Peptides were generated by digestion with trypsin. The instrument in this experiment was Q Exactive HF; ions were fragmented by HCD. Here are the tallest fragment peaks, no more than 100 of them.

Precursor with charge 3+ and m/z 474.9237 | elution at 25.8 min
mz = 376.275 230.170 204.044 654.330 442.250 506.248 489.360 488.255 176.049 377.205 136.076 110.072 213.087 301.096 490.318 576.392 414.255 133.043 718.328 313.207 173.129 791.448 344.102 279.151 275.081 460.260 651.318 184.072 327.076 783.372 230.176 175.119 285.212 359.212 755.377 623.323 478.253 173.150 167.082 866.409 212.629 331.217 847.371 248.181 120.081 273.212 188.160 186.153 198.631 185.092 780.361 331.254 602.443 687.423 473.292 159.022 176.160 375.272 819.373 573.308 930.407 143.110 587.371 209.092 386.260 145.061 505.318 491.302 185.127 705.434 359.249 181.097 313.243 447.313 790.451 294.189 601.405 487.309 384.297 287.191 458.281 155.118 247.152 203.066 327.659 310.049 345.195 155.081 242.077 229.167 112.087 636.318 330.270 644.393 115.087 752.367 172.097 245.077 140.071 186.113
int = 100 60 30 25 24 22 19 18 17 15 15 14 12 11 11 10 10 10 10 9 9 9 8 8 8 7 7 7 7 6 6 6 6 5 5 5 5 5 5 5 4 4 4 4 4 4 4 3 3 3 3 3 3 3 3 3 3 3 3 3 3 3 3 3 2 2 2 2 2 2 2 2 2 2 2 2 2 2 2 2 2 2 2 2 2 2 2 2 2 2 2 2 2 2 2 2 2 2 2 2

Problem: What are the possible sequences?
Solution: (tmt)-M(ox)EPDETVK(tmt) (secure)

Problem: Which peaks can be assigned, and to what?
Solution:
- intact tag, 230.170
- y1-NH3, 359.249
- y1, 376.275
- b1, 377.205
- b2-CH4SO, 442.250
- a2, 478.253
- b2, 506.248
- y3, 576.392
- b4-CH4SO, 654.330
- y4-H2O, 687.423
- y4, 705.434
- b4, 718.328
- b5-CH4SO, 783.372
- a5, 819.373
- b5, 847.371
- b6-H2O, 930.407

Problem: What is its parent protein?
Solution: UV excision repair protein RAD23 homolog A (RAD23A, P54725), residues 19 to 26.

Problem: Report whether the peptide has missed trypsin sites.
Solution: No.